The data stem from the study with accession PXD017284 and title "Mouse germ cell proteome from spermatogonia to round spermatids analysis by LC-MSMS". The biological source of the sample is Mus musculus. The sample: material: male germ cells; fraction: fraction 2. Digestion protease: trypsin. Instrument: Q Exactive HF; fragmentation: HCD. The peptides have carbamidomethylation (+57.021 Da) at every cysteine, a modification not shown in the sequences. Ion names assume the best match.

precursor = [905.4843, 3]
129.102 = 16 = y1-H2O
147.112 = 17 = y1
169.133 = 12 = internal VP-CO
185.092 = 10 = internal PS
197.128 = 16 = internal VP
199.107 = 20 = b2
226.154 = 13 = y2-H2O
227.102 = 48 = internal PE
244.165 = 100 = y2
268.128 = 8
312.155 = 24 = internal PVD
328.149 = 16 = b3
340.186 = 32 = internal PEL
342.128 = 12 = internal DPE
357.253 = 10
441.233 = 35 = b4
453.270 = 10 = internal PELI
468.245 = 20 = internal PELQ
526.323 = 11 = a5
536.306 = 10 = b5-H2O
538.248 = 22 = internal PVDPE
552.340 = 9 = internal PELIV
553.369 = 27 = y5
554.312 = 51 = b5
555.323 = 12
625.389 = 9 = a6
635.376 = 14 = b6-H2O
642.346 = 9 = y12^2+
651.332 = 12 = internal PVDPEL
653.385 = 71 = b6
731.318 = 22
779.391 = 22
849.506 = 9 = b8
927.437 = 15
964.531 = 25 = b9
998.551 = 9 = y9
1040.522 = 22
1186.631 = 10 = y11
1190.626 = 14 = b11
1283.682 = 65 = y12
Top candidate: TPELIVPVDPELQPSTSTEQPVIPK - 99%
Modified residues: none
Formula: C122H200N28O41
Theoretical neutral mass: 2713.4426 Da
Matched intensity: 88%
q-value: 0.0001
Source protein: Mediator of DNA damage checkpoint protein 1 (Mdc1, Q5PSV9)
Protein positions: 1056-1080
Organism: Mus musculus